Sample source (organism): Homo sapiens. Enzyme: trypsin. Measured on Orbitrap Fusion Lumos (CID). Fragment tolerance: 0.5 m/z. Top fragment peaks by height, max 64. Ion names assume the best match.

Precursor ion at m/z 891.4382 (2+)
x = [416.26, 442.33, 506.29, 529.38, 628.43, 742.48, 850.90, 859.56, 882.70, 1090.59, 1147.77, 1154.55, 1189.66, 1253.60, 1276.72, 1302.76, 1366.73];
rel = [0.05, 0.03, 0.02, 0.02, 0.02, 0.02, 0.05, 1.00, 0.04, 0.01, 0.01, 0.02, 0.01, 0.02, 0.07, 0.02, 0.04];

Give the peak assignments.
b2 at 416.26, y4 at 506.29, b3 at 529.38, b4 at 628.43, b5 at 742.48, precursor-18^2 at 882.70, b8 at 1147.77, y9 at 1154.55, y10 at 1253.60, b9 at 1276.72, y11 at 1366.73

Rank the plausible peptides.
[+229.1629]-ADIVNYNQEPM[+15.9949]SR (confidence 0.99)

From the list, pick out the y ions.
y4, y9, y10 and y11.

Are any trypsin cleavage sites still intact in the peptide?
Count: 0.